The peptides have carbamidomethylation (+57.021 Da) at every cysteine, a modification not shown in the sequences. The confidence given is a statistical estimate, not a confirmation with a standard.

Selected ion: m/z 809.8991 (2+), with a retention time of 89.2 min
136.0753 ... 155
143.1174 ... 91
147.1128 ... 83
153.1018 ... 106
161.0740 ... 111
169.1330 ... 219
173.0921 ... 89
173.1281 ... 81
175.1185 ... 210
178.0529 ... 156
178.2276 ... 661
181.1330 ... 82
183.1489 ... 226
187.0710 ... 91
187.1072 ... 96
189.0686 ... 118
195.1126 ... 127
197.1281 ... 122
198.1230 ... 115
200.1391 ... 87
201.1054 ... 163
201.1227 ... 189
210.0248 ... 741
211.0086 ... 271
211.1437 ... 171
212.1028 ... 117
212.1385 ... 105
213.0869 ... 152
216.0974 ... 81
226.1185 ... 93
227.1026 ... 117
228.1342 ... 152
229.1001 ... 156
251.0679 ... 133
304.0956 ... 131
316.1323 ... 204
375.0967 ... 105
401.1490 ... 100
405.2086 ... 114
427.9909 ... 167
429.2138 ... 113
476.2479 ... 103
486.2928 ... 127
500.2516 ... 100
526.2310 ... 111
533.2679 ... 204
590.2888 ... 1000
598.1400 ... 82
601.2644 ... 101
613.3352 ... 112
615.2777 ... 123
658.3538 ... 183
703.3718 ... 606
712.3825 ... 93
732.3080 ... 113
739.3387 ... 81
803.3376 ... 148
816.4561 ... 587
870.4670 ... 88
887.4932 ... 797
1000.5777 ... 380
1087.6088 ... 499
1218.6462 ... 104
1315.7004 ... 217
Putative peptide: GMDPMSLALLGGAGNSK 0.99
Share of listed intensity explained: 57%
Cleavages seen: 13 of 16
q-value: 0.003
Residues the ladder does not order: G1-M2, G14-S16
Interpreted peaks:
147.1128 y1
405.2086 y4
476.2479 y5
533.2679 y6
590.2888 y7
703.3718 y8
816.4561 y9
887.4932 y10
1000.5777 y11
1087.6088 y12
1218.6462 y13
1315.7004 y14
658.3538 y14^2
189.0686 b2
304.0956 b3
401.1490 b4
732.3080 b7
803.3376 b8
870.4670 y10-NH3
161.0740 a2
173.1281 internal SL-CO
201.1054 internal PM-CO
201.1227 internal SL
213.0869 internal DP
228.1342 internal LGG
229.1001 internal PM
316.1323 internal PMS
429.2138 internal PMSL
500.2516 internal PMSLA
613.3352 internal PMSLAL

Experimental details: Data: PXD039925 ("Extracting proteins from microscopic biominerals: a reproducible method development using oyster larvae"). The sample comes from Magallana hongkongensis. Conditions of this sample: material: larval shell; time: larva. The digesting enzyme was trypsin. MS/MS on Orbitrap Fusion Lumos, fragmentation by HCD.